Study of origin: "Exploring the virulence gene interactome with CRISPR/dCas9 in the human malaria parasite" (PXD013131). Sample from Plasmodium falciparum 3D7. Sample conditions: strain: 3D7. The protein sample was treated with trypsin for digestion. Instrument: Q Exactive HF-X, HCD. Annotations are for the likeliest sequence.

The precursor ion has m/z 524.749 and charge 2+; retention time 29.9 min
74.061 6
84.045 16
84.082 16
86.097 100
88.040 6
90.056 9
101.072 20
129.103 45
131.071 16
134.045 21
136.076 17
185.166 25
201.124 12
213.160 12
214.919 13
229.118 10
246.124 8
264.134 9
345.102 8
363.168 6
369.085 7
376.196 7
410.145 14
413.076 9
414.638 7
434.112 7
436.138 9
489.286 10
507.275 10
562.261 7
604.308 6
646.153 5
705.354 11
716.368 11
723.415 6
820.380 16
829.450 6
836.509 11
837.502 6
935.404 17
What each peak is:
376.196  y3 +SNR
489.286  y4 +L
604.308  y5 +D
705.354  y6 +T
820.380  y7 +D
935.404  y8 +D
229.118  b2 +ID
201.124  a2
74.061  Imm-T
86.097  Imm-L/I
88.040  Imm-D
Interpretation: IDDTDLSNR
Certainty: 0.99
Also possible: none close
PTMs: none | Share of listed intensity explained: 36% | Bonds covered: 6 of 8 | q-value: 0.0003 | Source protein: PHAX domain-containing protein, putative (PF3D7_1021900, Q8IJI4) | Taxon: Plasmodium falciparum | Measured neutral mass: 1047.483 Da